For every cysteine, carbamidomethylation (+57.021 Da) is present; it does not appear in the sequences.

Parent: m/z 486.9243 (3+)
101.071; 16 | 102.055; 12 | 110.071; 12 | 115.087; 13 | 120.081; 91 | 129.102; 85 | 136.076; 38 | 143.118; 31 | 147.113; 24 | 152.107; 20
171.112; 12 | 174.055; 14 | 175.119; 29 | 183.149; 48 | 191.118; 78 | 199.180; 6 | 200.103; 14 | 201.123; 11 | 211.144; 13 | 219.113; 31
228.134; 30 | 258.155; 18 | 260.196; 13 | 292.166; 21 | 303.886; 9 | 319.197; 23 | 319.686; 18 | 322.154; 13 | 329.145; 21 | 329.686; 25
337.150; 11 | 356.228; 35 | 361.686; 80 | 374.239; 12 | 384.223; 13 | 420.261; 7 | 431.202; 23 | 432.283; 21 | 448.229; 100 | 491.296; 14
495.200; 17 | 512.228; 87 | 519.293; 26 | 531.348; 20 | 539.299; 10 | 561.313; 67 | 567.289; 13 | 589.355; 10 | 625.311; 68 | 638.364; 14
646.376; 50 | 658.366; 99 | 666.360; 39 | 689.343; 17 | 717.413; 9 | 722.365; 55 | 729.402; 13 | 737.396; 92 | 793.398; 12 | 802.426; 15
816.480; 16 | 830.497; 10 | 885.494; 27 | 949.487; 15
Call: AFYKGVAPLW[+3.9949]M[+15.9949]R 0.90
Mods: oxidation to kynurenine on W10 and oxidation on M11
Cleavages seen: 10 of 11
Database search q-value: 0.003
Protein: Solute carrier family 25 member 3 (SLC25A3, Q00325)
Precursor neutral mass: 1457.751 Da
Matched peaks:
120.081,Imm-F
136.076,Imm-Y
143.118,VA-28 internal
171.112,VA internal
175.119,y1
183.149,PL-28 internal
191.118,a2
211.144,PL internal
219.113,b2
228.134,GVA internal
258.155,y2-64
292.166,YK internal
322.154,y2
329.686,y5-64(2+)
356.228,KGVA internal
361.686,y5(2+)
448.229,y3-64
495.200,y3-17
512.228,y3
539.299,y9(2+)
561.313,y4-64
567.289,b5
625.311,y4
638.364,a6
658.366,y5-64
666.360,b6
722.365,y5
729.402,y6-64
737.396,b7
793.398,y6
885.494,y8-64
949.487,y8

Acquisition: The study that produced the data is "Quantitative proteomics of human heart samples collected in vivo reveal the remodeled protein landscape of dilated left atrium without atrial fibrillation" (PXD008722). The analysed material came from Homo sapiens. Sample details: material: right atrium biopsy; clinical group: mitral valve regurgitation; fraction: 8. The proteins underwent trypsin digestion. The spectra come from Q Exactive, and fragmentation was by HCD.